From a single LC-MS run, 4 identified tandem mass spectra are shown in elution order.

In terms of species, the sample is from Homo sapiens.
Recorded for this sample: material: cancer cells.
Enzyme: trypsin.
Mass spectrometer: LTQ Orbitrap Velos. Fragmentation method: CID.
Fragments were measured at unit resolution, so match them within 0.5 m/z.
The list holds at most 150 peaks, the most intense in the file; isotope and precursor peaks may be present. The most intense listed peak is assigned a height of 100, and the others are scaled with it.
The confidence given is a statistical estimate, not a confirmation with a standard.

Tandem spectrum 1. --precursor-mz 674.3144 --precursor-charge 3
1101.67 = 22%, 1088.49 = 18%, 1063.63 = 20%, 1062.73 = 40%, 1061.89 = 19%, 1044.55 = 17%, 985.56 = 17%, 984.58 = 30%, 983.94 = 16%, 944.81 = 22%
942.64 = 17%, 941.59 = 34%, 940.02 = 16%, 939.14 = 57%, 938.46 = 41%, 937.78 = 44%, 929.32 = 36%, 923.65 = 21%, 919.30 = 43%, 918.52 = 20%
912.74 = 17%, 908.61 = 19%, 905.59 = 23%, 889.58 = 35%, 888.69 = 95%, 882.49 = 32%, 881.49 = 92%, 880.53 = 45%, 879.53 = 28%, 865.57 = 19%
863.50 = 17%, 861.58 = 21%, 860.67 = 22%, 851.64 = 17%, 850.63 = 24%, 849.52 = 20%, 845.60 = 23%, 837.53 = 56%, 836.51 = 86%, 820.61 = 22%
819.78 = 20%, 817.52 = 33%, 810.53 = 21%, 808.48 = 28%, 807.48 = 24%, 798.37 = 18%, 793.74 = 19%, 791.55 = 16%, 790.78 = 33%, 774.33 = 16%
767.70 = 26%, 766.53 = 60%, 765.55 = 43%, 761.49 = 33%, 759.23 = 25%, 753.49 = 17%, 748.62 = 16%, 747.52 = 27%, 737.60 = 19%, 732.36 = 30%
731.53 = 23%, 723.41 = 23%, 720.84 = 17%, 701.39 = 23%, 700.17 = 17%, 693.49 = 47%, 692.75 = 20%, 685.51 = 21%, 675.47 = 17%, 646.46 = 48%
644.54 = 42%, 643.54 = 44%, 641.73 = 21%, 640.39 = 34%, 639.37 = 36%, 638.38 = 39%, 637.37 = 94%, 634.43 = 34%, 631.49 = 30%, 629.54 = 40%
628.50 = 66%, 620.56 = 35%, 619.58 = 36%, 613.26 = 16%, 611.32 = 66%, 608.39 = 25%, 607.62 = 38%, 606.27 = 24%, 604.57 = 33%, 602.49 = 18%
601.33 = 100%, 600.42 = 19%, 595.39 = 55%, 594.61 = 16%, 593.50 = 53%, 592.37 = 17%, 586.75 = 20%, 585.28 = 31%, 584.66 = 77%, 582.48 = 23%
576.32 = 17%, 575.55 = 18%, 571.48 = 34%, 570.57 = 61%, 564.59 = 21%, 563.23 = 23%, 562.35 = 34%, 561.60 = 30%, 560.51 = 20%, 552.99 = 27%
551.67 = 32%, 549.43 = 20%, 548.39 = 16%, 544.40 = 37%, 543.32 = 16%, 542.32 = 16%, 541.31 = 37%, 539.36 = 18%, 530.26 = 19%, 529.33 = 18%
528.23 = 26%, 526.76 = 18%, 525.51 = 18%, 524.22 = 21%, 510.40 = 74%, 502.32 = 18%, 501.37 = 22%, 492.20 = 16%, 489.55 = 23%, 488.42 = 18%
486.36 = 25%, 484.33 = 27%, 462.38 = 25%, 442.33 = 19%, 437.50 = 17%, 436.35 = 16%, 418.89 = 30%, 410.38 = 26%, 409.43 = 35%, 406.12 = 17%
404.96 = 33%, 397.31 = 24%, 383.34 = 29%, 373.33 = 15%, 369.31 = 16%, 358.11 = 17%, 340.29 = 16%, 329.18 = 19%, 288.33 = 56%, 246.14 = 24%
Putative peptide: QAHLCVLASNCDEPMYVK 0.90
Fragment assignments:
mz,ion
888.69,b16++
637.37,y5
881.49,y7
836.51,b8
628.50,b12++
766.53,y6
837.53,b8 13C
593.50,y10++
765.55,b7
638.38,y5 13C
409.43,y3
882.49,y7 13C
984.58,y8
767.70,y6 13C
462.38,b9++
685.51,y12++
863.50,y7-H2O
985.56,y8 13C

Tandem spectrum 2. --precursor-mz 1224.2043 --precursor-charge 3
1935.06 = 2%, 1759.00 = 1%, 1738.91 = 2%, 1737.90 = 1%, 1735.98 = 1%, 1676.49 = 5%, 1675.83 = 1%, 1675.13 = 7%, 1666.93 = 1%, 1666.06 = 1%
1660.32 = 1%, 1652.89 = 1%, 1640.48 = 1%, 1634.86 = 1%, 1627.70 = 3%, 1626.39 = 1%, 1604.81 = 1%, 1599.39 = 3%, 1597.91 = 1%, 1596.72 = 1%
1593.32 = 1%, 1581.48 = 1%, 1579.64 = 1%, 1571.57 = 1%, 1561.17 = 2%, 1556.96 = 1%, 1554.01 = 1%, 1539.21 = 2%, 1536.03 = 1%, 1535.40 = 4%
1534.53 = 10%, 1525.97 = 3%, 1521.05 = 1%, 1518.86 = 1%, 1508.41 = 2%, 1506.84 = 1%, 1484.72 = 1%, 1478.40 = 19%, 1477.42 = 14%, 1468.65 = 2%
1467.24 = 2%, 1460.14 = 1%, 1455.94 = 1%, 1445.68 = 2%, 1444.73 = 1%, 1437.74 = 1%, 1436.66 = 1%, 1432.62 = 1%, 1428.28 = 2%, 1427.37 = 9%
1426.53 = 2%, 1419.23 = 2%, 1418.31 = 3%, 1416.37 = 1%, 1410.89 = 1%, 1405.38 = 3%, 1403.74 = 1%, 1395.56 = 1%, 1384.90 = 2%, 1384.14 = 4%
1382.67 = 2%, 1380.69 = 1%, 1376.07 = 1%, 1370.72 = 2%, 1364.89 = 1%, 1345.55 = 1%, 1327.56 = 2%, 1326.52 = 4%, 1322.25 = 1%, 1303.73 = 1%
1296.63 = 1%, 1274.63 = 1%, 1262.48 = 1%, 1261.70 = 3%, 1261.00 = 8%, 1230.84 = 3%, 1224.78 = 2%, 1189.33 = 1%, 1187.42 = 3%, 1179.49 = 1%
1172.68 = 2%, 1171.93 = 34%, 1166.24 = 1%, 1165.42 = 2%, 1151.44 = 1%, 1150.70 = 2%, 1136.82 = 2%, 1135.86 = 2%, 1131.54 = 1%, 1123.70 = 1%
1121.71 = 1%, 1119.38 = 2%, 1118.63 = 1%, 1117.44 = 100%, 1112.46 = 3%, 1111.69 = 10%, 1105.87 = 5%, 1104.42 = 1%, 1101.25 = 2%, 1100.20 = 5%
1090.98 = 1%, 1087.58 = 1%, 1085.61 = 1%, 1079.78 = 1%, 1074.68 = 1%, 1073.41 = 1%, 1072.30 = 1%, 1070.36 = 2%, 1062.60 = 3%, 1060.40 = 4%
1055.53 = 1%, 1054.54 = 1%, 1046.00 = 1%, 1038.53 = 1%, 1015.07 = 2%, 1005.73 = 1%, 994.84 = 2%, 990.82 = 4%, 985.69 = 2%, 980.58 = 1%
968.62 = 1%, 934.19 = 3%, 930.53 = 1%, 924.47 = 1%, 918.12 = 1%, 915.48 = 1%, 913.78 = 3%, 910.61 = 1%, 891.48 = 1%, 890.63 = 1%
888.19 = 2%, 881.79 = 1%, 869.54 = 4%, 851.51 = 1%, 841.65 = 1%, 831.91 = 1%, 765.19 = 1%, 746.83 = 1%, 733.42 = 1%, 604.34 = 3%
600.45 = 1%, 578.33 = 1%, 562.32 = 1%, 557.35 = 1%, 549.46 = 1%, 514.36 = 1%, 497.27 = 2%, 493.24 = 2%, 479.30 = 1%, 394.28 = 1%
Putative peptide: SAYPGQITSNMFCAGYLEGGKDSCQGDSGGPVVCSGK 0.90
Fragment assignments:
mz,ion
1117.44,y34+++
1171.93,y35+++
1477.42,y30++ or y16-H2O
1534.53,y31++
1427.37,y29++
1261.00,y26++
1675.13,y34++
869.54,y19++
1326.52,y27++
1062.60,y12
1187.42,y25++
604.34,b6
934.19,y20++
1150.70,b11

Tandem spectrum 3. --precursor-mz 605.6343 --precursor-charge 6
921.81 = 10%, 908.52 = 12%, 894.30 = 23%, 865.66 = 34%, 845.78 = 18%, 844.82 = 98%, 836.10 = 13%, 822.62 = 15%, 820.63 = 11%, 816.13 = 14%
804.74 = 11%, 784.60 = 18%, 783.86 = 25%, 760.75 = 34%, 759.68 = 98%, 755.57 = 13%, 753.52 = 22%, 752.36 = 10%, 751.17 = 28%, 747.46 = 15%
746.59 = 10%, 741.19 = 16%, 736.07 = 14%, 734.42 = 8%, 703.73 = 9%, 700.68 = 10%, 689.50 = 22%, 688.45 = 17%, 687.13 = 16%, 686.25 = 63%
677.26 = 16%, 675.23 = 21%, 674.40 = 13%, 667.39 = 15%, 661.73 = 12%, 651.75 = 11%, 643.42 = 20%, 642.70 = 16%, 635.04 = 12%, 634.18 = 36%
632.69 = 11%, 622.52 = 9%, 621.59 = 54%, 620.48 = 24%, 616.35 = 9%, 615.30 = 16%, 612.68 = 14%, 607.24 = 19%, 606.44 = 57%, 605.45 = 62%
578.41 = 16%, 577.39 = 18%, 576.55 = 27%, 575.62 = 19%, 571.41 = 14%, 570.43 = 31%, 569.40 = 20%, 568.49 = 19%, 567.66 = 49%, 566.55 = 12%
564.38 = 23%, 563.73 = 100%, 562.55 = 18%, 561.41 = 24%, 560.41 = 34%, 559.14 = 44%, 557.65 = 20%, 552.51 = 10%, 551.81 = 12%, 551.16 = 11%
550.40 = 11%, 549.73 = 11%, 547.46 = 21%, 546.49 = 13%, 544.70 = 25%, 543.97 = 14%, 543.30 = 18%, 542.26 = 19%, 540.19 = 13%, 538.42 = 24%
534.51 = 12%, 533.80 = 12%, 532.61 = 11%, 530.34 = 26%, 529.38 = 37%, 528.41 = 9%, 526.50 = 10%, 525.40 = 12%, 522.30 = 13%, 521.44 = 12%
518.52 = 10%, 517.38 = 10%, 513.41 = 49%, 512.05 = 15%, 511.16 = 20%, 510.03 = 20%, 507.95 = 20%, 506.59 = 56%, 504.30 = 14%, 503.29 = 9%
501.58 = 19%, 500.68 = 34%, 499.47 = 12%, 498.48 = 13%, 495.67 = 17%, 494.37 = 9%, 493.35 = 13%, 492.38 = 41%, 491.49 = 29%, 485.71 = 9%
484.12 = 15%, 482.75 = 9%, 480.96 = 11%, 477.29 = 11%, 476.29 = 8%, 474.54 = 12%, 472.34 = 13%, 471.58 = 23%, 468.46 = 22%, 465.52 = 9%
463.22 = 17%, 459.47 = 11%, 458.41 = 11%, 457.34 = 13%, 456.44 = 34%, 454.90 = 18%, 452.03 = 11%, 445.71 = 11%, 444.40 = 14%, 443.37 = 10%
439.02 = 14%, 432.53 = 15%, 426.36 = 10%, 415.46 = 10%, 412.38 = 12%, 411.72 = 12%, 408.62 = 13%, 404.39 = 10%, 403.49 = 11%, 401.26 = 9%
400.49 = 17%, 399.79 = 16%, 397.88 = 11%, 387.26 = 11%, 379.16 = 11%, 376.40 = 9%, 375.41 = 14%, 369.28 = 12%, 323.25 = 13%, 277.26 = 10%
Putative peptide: FQSSAVMALQEACEAYLVGLFEDTNLCAIHAKR 0.90
Fragment assignments:
mz,ion
513.41,y9++
634.18,y17+++
456.44,y8++
865.66,b16++

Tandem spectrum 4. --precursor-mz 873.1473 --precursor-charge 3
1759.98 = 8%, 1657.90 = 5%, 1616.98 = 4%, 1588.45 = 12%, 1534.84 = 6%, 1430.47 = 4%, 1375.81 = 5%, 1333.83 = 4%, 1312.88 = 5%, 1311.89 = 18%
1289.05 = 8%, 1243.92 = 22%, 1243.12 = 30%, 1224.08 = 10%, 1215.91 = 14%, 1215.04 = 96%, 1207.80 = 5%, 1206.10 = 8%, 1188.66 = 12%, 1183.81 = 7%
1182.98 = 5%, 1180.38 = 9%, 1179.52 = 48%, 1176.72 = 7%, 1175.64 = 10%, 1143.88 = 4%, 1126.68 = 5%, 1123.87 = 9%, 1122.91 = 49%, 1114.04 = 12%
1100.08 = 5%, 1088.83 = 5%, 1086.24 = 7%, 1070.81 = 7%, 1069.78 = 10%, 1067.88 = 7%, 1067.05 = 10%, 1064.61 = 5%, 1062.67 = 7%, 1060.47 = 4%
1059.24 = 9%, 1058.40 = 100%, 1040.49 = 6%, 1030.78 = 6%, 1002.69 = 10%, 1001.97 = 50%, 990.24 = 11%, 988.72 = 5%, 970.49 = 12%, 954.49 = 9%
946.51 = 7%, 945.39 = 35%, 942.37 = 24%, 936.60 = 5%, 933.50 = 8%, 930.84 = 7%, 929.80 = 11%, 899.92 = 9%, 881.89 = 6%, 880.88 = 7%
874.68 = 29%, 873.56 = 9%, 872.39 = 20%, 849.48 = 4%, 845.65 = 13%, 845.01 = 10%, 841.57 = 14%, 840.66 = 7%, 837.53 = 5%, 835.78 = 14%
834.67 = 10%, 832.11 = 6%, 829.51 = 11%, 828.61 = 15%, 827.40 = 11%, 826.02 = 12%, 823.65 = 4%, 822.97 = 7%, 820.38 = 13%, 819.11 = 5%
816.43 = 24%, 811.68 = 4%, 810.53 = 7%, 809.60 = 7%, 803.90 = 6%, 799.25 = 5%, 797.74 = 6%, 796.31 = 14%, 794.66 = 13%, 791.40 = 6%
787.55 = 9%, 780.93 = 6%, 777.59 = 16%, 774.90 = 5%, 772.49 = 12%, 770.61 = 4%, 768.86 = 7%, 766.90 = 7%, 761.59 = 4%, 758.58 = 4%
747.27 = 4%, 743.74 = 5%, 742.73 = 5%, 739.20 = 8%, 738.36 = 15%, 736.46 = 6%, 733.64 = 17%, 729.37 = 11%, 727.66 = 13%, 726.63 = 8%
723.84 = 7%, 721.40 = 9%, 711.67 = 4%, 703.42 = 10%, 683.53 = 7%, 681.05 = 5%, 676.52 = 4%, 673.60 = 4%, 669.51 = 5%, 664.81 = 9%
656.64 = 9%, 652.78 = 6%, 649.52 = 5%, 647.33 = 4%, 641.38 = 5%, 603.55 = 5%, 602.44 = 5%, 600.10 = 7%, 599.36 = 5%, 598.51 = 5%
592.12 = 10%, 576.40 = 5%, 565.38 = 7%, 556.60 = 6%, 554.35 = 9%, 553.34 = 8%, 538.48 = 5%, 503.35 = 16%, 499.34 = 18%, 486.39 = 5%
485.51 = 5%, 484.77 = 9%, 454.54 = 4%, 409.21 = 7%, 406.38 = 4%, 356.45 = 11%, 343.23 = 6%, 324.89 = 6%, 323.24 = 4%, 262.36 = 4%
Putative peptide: ITSALRSLSNATIINEEVLNAM(ox)LK 0.98
Modifications: oxidation on M22
Fragment assignments:
mz,ion
1122.91,y20++
1179.52,b22++
945.39,y17++
729.37,b7
592.12,y5
1067.05,y19++
845.01,y15++
721.40,b14++
664.81,b13++
933.50,y8
1062.67,y9
988.72,y18++